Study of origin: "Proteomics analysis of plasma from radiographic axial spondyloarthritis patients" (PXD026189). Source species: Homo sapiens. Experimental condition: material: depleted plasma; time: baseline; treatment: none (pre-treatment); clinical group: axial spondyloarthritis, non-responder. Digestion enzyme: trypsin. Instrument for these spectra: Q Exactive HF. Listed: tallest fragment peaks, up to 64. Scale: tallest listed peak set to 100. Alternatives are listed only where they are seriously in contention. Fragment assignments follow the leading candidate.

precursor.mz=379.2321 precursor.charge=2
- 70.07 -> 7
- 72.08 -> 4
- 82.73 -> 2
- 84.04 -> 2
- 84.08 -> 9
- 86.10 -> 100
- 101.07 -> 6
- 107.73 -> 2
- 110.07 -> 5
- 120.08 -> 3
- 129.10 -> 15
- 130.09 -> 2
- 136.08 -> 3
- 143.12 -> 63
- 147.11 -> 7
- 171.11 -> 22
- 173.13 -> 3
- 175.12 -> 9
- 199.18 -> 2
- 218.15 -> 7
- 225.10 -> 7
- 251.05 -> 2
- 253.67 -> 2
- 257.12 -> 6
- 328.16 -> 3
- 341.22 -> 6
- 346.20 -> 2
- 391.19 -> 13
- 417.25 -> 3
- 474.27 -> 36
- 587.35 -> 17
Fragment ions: 147.11: y1+ +K, 218.15: y2+ +A, 417.25: y4+ +AQ, 474.27: y5+ +G, 587.35: y6+ +L, 171.11: b2+ +GL, 341.22: b4+ +LG, 129.10: y1-H2O+, 130.09: y1-NH3+, 143.12: a2+, 257.12: internal GAQ, 328.16: internal GAQA, 84.04: immonium Q-NH3, 84.08: immonium K-NH3, 86.10: immonium L/I, 101.07: immonium Q
Interpretation: GLLGAQAK 0.99
Modified residues: none
Elemental formula: C33H60N10O10
Calculated mass: 756.4494 Da
Error: +0.3 ppm
From protein: Platelet glycoprotein V (GP5, P40197)
Residues: 188-195
Organism: Homo sapiens
Observed mass: 756.450 Da